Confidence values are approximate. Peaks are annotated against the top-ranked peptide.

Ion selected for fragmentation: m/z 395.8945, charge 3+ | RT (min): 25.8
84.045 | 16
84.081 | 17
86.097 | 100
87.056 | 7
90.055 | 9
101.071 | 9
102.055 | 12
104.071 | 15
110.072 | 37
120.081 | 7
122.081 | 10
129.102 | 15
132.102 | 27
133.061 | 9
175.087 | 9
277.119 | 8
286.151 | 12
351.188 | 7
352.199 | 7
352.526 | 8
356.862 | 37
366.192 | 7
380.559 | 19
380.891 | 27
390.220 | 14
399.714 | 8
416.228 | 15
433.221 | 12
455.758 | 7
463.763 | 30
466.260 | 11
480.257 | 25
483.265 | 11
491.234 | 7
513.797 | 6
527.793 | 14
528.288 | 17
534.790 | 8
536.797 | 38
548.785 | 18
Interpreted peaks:
86.10 Imm-L/I
463.76 b7++
132.10 y1+
84.08 Imm-K-NH3
84.05 Imm-E-H2O
527.79 b8++
390.22 precursor-NH3+++
286.15 b2+
102.06 Imm-E
101.07 Imm-Q
399.71 b6++
87.06 Imm-N
Proposed peptide: REENIRKQL (prob. 99%)
Modified residues: none; Precursor mass error: -0.8 ppm; Explained intensity: 40%; Backbone bonds with an ion: 4 of 8; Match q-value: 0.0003; From protein: Fanconi anemia group A protein (FANCA, O15360); Residues: 1238-1246

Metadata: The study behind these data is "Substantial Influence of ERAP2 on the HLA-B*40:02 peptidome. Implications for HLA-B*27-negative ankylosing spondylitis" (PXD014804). This sample is of Homo sapiens origin. The peptides were measured without protease digestion. Run on Q Exactive, fragmented with HCD.